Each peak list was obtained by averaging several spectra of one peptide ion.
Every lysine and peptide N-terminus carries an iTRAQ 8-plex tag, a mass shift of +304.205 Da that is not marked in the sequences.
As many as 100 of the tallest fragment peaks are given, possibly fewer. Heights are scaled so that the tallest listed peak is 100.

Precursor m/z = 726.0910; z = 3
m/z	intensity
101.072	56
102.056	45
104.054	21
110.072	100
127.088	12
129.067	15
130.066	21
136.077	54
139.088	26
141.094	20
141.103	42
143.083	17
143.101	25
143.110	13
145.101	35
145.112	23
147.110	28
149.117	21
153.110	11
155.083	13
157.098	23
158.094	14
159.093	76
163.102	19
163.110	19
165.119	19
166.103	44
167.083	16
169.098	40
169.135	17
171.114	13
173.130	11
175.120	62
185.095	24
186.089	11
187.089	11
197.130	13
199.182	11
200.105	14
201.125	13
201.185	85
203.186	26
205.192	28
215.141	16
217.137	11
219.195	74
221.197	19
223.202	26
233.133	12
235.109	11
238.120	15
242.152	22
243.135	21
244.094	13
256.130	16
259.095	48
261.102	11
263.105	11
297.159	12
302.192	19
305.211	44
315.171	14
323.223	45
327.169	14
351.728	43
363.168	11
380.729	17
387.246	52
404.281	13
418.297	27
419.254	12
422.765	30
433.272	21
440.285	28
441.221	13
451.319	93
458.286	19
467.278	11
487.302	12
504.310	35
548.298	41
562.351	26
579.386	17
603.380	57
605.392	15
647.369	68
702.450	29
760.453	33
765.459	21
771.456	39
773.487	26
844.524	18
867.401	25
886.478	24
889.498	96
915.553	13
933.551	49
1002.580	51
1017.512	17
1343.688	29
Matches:
* NEVIELLQPAWQK, probability 0.99
Theoretical neutral mass: 2175.2513 Da | Stretches of unproven order: L7-Q8, P9-A10
Assigned peaks:
y1	451.319
y2	579.386
y3	765.459
y5	933.551
y5^2	467.278
b1	419.254
b2	548.298
b3	647.369
b4	760.453
b5	889.498
b6	1002.580
y2-17	562.351
internal QPA	297.159
imm. Q	101.072
imm. E	102.056
imm. W	159.093
tag ion	305.211

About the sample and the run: Biological source: Escherichia coli. Fragment ions were generated by HCD.